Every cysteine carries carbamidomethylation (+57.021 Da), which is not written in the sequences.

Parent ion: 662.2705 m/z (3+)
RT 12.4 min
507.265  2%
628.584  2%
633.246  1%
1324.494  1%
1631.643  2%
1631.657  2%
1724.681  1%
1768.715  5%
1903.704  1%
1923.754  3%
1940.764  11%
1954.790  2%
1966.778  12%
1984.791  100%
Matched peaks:
m/z 507.27: y4
m/z 1631.66: y13
m/z 1768.72: y14
m/z 628.58: y15^3
m/z 1984.79: parent
Sequences that fit:
- TDHYYTSETENVGQFR and a calcium ion in place of two protons (+37.947 Da), position not fixed by the fragments, probability 40%
Observed mass: 1983.790 Da

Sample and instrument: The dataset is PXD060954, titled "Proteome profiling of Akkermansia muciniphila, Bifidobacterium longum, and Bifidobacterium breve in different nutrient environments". This sample is of Akkermansia muciniphila ATCC BAA-835 origin. Recorded for this sample: strain: ATCC BAA-835; treatment: monoculture; medium: BHI base medium; material: cell pellet; time: 24 h. Peptides were generated by digestion with trypsin. Note that the instrument was timsTOF Pro.